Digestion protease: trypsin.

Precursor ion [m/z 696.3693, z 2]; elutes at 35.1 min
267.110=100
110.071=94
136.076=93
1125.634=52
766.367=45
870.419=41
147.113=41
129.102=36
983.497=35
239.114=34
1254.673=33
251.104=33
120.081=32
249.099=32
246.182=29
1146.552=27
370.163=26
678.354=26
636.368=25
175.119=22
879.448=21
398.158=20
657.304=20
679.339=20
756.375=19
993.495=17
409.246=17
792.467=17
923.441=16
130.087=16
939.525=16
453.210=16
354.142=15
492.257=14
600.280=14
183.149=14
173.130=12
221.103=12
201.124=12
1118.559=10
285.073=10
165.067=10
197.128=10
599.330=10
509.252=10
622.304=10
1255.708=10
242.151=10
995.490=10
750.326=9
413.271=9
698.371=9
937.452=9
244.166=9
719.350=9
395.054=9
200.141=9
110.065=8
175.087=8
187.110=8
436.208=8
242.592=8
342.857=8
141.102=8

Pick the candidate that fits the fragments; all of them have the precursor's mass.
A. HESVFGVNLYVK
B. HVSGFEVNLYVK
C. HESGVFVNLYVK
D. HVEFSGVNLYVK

The answer is HESVFGVNLYVK, option A.

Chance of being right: 99%
Peak labels:
Imm-H	110.071
Imm-F	120.081
y1-H2O	129.102
y1-NH3	130.087
Imm-Y	136.076
y1	147.113
int SV	187.110
a2	239.114
y2	246.182
b2-H2O	249.099
b2	267.110
b3	354.142
y3	409.246
b4	453.210
b9++	492.257
b5	600.280
y5	636.368
b6	657.304
b7	756.375
y7	792.467
b8	870.419
y8	939.525
b9	983.497
y10	1125.634
b10	1146.552
y11	1254.673